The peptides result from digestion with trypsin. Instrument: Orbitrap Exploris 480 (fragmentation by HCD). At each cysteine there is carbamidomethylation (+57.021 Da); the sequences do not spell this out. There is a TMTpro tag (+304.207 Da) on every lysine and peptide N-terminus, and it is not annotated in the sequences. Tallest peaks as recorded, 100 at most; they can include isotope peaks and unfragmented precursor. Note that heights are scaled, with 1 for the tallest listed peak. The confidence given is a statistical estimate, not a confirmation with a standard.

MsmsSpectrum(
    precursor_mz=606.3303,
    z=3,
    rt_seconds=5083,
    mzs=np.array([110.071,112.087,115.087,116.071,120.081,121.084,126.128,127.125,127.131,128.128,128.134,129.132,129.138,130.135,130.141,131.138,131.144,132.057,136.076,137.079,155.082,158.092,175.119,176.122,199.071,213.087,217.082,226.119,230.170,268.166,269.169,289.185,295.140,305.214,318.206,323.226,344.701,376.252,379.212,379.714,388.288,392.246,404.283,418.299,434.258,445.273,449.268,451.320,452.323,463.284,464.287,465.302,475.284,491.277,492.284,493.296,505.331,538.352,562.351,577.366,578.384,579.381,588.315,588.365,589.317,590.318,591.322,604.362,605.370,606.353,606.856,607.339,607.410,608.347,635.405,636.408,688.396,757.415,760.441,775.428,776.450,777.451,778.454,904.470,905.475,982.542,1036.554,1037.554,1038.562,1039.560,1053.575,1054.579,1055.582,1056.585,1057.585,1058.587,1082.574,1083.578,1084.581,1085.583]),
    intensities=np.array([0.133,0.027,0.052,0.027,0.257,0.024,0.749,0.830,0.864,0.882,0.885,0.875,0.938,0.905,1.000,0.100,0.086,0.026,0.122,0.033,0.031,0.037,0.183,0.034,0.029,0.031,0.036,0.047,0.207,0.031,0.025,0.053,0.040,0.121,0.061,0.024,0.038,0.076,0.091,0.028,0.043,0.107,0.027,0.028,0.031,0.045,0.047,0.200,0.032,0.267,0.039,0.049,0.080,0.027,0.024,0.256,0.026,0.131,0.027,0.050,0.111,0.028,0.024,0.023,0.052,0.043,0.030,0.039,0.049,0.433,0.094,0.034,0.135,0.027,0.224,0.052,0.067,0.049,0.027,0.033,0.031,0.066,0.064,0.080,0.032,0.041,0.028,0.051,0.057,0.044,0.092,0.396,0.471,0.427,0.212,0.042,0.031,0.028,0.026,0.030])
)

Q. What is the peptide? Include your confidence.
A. ASPQSEFMPSK (confidence 99%)

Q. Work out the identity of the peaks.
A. {"130.141": "reporter", "129.138": "reporter", "130.135": "reporter", "128.134": "reporter", "128.128": "reporter", "129.132": "reporter", "127.131": "reporter", "127.125": "reporter", "126.128": "reporter", "463.284": "b2", "120.081": "Imm-F", "635.405": "y3", "451.320": "y1", "538.352": "y2", "305.214": "whole tag", "131.138": "reporter", "131.144": "reporter", "904.470": "b6", "376.252": "b1", "688.396": "b4", "318.206": "y3 2+", "636.408": "y3 isotope", "757.415": "b5-H2O", "445.273": "b2-H2O", "464.287": "b2 isotope", "775.428": "b5", "452.323": "y1 isotope", "905.475": "b6 isotope", "121.084": "Imm-F isotope"}

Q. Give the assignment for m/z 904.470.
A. The m/z 904.470 peak is b6, meaning the first 6 residues (ASPQSE), charge 1+.

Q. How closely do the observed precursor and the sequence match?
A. Error in ppm: +0.3 (calculated m/z 606.3301).

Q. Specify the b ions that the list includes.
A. b1, b2, b4, b5 and b6.